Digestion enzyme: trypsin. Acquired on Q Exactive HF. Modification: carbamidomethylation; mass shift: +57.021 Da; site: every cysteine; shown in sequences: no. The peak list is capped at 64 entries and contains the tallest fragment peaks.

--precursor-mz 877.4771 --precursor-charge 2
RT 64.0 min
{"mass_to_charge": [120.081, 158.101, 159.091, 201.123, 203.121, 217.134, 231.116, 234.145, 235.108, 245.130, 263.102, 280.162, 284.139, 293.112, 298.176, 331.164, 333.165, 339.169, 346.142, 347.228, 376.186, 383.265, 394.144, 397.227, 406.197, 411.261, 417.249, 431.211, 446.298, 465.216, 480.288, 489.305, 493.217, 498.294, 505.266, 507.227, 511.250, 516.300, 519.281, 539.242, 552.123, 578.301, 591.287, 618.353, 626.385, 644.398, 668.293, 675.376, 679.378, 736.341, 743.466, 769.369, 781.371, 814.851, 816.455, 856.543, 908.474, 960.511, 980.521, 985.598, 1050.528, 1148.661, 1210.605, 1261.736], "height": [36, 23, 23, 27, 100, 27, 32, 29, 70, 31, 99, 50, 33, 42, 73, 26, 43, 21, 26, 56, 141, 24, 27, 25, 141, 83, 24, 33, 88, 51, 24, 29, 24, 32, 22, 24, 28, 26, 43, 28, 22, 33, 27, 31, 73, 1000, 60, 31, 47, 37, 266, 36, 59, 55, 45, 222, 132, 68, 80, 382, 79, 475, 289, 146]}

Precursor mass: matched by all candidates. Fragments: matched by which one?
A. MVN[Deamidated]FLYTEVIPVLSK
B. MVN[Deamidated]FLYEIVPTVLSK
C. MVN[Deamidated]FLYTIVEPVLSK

B - MVN[Deamidated]FLYEIVPTVLSK. The b and y ion matches total 10 for A, 13 for B and 10 for C.

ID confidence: almost certain, 99%
Identified fragments:
120.081 → immonium F
201.123 → internal-TV
203.121 → a2
231.116 → b2
234.145 → y2
235.108 → internal-N[Deamidated]F-CO
263.102 → internal-N[Deamidated]F
293.112 → internal-YE
298.176 → internal-VPT
346.142 → b3
347.228 → y3
376.186 → internal-N[Deamidated]FL
406.197 → internal-LYE
411.261 → internal-IVPT
446.298 → y4
465.216 → a4
493.217 → b4
498.294 → internal-PTVLS
505.266 → internal-YEIV
519.281 → internal-LYEI
626.385 → y6-H2O
644.398 → y6
743.466 → y7
769.369 → b6
856.543 → y8
985.598 → y9
1148.661 → y10
1261.736 → y11